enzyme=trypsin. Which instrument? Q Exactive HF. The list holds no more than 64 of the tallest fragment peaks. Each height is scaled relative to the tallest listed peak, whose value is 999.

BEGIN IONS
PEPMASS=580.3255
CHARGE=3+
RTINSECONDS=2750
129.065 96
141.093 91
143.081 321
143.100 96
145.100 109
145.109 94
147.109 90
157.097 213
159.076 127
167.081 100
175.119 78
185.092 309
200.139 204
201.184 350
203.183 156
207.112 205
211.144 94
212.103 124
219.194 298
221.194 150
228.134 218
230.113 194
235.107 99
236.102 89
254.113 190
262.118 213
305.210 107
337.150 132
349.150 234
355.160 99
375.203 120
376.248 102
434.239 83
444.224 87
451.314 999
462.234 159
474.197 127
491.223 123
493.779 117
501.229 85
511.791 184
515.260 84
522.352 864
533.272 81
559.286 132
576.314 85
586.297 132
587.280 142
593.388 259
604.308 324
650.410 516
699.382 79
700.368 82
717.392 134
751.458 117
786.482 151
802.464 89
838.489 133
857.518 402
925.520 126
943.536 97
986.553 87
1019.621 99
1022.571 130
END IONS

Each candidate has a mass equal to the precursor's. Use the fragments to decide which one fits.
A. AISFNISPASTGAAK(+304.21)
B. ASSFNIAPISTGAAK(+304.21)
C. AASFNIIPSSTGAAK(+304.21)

Candidate C: AASFNIIPSSTGAAK(+304.21).

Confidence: 0.99
Interpreted peaks: 451.314 [y1]; 522.352 [y2]; 593.388 [y3]; 650.410 [y4]; 751.458 [y5]; 838.489 [y6]; 925.520 [y7]; 1022.571 [y8]; 511.791 [y8++]; 143.081 [b2]; 230.113 [b3]; 491.223 [b5]; 604.308 [b6]; 717.392 [b7]; 212.103 [b3-H2O]; 474.197 [b5-NH3]; 586.297 [b6-H2O]; 587.280 [b6-NH3]; 699.382 [b7-H2O]; 700.368 [b7-NH3]; 576.314 [a6]; 129.065 [GA internal]; 157.097 [PS-CO internal]; 159.076 [AS internal]; 167.081 [PS-H2O internal]; 185.092 [PS internal]; 200.139 [NI-CO internal]; 207.112 [SF-CO internal]; 211.144 [IP internal]; 228.134 [NI internal]; 235.107 [SF internal]; 262.118 [FN internal]; 349.150 [SFN internal]; 375.203 [FNI internal]; 462.234 [SFNI internal]; 501.229 [PSSTGA internal]; 305.210 [tag ion]